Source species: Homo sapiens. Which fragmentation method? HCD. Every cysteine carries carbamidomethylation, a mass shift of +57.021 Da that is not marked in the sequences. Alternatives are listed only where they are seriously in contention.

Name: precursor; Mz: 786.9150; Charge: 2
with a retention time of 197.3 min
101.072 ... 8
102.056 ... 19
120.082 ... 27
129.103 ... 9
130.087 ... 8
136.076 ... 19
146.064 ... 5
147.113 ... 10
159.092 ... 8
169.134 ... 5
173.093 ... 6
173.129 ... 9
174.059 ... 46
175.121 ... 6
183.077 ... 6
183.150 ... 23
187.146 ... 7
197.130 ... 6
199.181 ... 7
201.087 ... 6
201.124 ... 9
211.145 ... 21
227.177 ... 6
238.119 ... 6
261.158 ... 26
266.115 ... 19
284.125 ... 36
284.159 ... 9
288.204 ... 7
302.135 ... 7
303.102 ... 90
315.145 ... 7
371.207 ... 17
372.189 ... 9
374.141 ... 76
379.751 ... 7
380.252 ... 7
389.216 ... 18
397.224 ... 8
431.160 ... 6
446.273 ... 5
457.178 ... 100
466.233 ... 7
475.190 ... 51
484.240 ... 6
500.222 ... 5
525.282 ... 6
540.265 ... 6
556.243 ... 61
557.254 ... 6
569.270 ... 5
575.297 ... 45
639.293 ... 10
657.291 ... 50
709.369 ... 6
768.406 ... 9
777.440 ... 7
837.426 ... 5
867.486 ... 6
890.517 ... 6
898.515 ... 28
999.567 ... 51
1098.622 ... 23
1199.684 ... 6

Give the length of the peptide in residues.
The peptide has 13 residues.

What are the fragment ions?
147.113 is y1 | 261.158 is y2 | 389.216 is y3 | 575.297 is y4 | 898.515 is y7 | 999.567 is y8 | 1199.684 is y10 | 174.059 is b1 | 303.102 is b2 | 374.141 is b3 | 475.190 is b4 | 129.103 is y1-H2O | 130.087 is y1-NH3 | 371.207 is y3-H2O | 372.189 is y3-NH3 | 768.406 is y6-NH3 | 457.178 is b4-H2O | 556.243 is b5-H2O | 657.291 is b6-H2O | 146.064 is a1 | 173.093 is int AT | 173.129 is int TV-CO | 183.077 is int EA-H2O | 183.150 is int IP-CO | 201.087 is int EA | 201.124 is int TV | 211.145 is int IP | 284.125 is int EAT-H2O | 302.135 is int EAT | 315.145 is int WQ | 397.224 is int PIW | 525.282 is int PIWQ | 101.072 is imm(Q) | 102.056 is imm(E) | 159.092 is imm(W)

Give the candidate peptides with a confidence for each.
(+42.01)-MEATVTIPIWQNK
P(correct): 99%

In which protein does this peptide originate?
Mitochondrial fission regulator 1-like (MTFR1L, Q9H019), residues 4 to 16.

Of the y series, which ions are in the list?
y1, y2, y3, y4, y7, y8 and y10.